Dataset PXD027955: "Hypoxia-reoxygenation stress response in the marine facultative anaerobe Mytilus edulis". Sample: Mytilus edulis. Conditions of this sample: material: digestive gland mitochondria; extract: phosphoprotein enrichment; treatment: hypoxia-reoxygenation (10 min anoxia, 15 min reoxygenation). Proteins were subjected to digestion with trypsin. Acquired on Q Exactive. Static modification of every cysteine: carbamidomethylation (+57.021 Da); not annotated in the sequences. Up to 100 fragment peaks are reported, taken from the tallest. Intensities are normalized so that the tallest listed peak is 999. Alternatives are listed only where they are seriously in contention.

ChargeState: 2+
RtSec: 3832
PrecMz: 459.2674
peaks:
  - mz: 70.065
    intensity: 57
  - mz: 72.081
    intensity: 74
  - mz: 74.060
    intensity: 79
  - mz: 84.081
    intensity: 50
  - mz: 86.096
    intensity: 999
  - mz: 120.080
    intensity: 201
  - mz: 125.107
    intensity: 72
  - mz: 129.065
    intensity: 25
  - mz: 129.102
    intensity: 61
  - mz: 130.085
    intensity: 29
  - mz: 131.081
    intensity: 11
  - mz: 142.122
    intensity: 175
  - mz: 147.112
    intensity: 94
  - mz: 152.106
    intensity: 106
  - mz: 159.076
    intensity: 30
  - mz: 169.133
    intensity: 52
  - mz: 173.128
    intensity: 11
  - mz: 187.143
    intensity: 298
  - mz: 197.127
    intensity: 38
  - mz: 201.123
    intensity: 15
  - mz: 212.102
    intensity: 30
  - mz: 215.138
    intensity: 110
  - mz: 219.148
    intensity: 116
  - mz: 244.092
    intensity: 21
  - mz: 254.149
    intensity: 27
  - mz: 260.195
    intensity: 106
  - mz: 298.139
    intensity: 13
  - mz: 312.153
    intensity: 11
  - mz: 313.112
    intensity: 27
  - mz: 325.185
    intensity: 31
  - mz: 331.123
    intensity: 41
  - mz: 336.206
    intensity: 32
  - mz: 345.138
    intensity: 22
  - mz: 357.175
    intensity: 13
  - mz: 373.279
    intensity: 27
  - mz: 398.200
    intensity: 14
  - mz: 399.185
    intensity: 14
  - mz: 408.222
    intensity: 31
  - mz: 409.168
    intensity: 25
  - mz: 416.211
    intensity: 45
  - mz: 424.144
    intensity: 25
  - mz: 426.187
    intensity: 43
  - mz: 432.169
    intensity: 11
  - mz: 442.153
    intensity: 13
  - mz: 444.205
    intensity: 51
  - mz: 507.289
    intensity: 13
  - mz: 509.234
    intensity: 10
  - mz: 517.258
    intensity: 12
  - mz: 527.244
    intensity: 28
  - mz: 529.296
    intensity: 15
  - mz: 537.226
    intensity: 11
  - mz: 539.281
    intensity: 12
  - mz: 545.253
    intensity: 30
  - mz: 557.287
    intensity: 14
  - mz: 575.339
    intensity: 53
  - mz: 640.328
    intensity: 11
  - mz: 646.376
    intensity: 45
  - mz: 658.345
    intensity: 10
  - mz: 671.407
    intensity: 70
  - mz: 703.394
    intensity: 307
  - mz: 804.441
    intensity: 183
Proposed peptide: LTGADSLLK (0.99)
Modified residues: none
Calculated mass: 916.5229 Da
Precursor mass error: -2.9 ppm
Share of listed intensity explained: 67%
Bond coverage: 7 of 8
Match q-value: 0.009
Protein match: ATP1B (MEDL_63627, A0A8S3V676)
Location: 72-80
Taxon: Mytilus edulis
Order not fixed by the main ion series: D5-S6
Marked peaks: {"immonium T": 74.06, "immonium K-NH3": 84.08, "immonium L/I": 86.10, "internal-GA": 129.07, "y1-H2O": 129.10, "y1-NH3": 130.09, "internal-TG-CO": 131.08, "y1": 147.11, "internal-TG": 159.08, "internal-SL-CO": 173.13, "a2": 187.14, "b2-H2O": 197.13, "internal-SL": 201.12, "b2": 215.14, "internal-GAD": 244.09, "b3-H2O": 254.15, "y2": 260.20, "b4-H2O": 325.19, "internal-GADS": 331.12, "internal-TGAD": 345.14, "y3": 373.28, "a6": 517.26, "b6-H2O": 527.24, "b6": 545.25, "y5": 575.34, "b7-H2O": 640.33, "y6": 646.38, "y7": 703.39, "y8": 804.44}